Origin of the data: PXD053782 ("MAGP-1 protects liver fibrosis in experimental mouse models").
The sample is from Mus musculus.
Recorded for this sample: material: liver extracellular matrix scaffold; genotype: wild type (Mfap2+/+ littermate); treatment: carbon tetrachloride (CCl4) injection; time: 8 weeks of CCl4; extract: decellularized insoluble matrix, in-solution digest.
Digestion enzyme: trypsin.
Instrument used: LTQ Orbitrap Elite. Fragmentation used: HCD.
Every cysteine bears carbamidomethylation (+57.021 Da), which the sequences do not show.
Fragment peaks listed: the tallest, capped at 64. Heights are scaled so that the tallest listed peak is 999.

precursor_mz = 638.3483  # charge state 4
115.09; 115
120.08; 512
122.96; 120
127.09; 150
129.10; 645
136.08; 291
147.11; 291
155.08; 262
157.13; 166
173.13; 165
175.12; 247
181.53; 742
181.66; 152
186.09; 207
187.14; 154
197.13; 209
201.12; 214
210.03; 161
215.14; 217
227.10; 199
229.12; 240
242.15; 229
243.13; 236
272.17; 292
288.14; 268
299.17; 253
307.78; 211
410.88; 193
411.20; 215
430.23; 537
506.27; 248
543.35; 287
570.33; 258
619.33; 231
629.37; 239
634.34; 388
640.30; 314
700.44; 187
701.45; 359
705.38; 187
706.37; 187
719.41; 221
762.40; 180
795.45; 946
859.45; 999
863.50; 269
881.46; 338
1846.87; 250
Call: LKPEQLGDISVGNVLQPGAGAIM(+15.99)AR (0.90)
Mods: oxidation on M23
Chemical formula: C110H188N32O35S
Monoisotopic mass: 2549.3636 Da
Intensity explained: 36%
Bonds covered: 7 of 24
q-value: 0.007
Protein: 3-ketoacyl-CoA thiolase B, peroxisomal (Acaa1b, Q8VCH0)
Position in protein: 78-102
Taxon: Mus musculus
Observed mass: 2549.364 Da
Order not fixed by the main ion series: L1-D8, I9-Q16, G20-A21, I22-A24
Peak labels:
- 175.12: y1
- 506.27: y4
- 634.34: y6
- 705.38: y7
- 762.40: y8
- 859.45: y9
- 430.23: y9(2+)
- 881.46: b8
- 795.45: y9-CH4SO
- 186.09: int GAG
- 242.15: int GAI
- 299.17: int QLG
- 640.30: int PEQLGD